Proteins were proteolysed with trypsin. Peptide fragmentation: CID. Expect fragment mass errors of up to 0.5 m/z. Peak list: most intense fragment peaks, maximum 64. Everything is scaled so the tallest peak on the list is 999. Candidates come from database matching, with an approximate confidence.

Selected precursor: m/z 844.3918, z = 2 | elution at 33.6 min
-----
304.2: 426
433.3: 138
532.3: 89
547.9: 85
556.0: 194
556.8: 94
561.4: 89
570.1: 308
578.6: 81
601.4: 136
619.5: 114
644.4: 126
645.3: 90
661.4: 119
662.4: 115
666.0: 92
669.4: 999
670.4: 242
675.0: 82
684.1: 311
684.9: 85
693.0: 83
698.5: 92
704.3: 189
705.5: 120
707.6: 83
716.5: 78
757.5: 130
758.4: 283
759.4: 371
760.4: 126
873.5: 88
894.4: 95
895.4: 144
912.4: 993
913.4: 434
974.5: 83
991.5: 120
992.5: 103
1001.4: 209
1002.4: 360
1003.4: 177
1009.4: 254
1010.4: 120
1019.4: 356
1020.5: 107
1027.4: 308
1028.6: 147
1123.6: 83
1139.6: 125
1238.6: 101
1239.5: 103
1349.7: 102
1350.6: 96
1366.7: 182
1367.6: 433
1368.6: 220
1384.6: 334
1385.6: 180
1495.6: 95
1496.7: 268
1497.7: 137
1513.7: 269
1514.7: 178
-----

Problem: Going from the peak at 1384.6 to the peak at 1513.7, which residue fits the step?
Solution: For a gap of 129.1, the match is glutamate (E), with residue mass 129.0.

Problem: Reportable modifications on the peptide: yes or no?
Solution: No modifications to list.

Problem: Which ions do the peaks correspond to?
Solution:
304.2	y2 +ER
433.3	y3 +E
532.3	y4 +V
669.4	y5 +H
912.4	y7 +NE
1027.4	y8 +D
666.0	y10(2+) +FR
716.5	y11(2+) +T
661.4	b6
1019.4	b9 +DNE
1384.6	b12 +HVE
693.0	b12(2+)
1513.7	b13 +E
757.5	b13(2+)
894.4	y7-H2O
895.4	y7-NH3
1009.4	y8-H2O
644.4	b6-NH3
758.4	b7-H2O
759.4	b7-NH3
1001.4	b9-H2O
1002.4	b9-NH3
1238.6	b11-NH3
1366.7	b12-H2O
1367.6	b12-NH3
1495.6	b13-H2O
1496.7	b13-NH3
991.5	a9
670.4	y5 M+1
760.4	b7-NH3 M+1
913.4	y7 M+1
1003.4	b9-NH3 M+1
1020.5	b9 M+1
1028.6	y8 M+1
1368.6	b12-NH3 M+1
1385.6	b12 M+1
1497.7	b13-NH3 M+1
1514.7	b13 M+1

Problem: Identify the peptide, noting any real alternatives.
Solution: {"QAGTFRDNEHVEER": "very strong"}

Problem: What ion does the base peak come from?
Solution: The identity of the m/z 669.4 peak is y5: the last 5 residues (HVEER), charge 1+.

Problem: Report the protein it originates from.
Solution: Large ribosomal subunit assembly factor BipA (bipA, A0A150WCS3, Bdellovibrio bacteriovorus), residues 31 to 44.